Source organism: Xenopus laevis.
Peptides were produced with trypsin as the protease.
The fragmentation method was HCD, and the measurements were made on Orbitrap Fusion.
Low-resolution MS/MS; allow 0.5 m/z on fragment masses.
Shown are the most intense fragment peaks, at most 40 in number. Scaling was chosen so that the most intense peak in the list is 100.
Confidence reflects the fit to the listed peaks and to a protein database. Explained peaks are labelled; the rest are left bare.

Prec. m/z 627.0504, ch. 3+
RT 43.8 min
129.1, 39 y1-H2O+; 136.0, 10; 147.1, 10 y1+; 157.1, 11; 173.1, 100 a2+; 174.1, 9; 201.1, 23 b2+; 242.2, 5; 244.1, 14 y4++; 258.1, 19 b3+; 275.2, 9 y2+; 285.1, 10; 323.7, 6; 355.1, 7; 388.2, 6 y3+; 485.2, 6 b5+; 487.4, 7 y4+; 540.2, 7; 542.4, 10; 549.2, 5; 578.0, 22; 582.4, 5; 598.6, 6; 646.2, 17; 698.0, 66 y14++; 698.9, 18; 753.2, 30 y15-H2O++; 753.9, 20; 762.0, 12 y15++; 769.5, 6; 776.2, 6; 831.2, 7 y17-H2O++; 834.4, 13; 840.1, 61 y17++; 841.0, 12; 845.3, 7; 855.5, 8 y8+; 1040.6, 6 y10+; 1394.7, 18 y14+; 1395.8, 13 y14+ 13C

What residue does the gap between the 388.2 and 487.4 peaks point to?
With a residue mass of 99.1, valine (V) matches the gap of 99.2.

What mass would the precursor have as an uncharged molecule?
It is 1878.129 Da, since (m/z − 1.00728) × 3 gives that value.

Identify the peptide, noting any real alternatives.
TVGVQPAADGKGVIVVLKK
Confidence: 99%

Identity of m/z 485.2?
mz=485.2; ion=b5+; description=the first 5 residues (TVGVQ), charge 1+

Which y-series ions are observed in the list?
y1, y2, y3, y4, y8, y10, y14, y15 and y17.